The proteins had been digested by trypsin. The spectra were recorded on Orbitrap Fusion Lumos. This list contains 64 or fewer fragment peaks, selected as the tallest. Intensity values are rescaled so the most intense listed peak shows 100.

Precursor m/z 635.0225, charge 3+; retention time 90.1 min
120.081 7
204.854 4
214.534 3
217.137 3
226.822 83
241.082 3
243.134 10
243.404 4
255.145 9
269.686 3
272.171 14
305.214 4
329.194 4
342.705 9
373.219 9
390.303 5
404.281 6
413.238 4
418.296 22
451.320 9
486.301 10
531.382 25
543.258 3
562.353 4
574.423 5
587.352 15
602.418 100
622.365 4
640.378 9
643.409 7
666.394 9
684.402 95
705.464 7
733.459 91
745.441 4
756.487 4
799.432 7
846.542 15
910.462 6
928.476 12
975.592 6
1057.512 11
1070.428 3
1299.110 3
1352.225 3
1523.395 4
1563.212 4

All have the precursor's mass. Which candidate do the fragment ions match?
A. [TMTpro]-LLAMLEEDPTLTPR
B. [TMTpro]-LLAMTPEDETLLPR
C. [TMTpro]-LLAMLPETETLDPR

[TMTpro]-LLAMLEEDPTLTPR, candidate A. Totals of matched b and y ions: 15 for A, 5 for B and 7 for C.

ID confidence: high, 99%
Fragment matches: 243.134 internal LE, 255.145 y2-NH3, 272.171 y2, 305.214 tag ion, 342.705 y6^2+, 373.219 y3, 390.303 a1, 413.238 internal PTLT, 418.296 b1, 486.301 y4, 531.382 b2, 574.423 a3, 587.352 y5, 602.418 b3, 666.394 y6-H2O, 684.402 y6, 705.464 a4, 733.459 b4, 799.432 y7, 846.542 b5, 910.462 y8-H2O, 928.476 y8, 975.592 b6, 1057.512 y9